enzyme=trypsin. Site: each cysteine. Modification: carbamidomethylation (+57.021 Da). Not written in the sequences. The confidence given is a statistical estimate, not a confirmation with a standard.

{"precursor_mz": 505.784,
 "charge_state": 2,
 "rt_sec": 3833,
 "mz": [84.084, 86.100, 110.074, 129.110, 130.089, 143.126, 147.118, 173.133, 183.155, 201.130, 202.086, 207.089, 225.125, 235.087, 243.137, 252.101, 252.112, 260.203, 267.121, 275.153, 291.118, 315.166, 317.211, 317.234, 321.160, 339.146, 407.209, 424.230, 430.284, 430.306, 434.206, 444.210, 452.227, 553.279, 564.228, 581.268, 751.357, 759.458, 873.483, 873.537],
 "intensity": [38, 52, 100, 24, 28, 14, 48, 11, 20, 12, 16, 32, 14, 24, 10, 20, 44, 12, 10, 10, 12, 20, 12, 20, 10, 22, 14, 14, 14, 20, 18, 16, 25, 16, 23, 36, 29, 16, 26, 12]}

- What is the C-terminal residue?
  K, that is, lysine.

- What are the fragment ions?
  y2 (260.203), y4 (430.306), y7 (759.458), b2 (252.112), b3 (339.146), b4 (452.227), b5 (581.268), y1-NH3 (130.089), b2-NH3 (235.087), b8-NH3^2 (424.230), a5 (553.279), internal-NSL (315.166), internal-NSLE (444.210), immonium H (110.074)

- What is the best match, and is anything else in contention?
  1. HNSLELGIK: confident, 98%

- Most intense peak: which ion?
  m/z: 110.074 | Ion: immonium H | Description: the immonium ion of histidine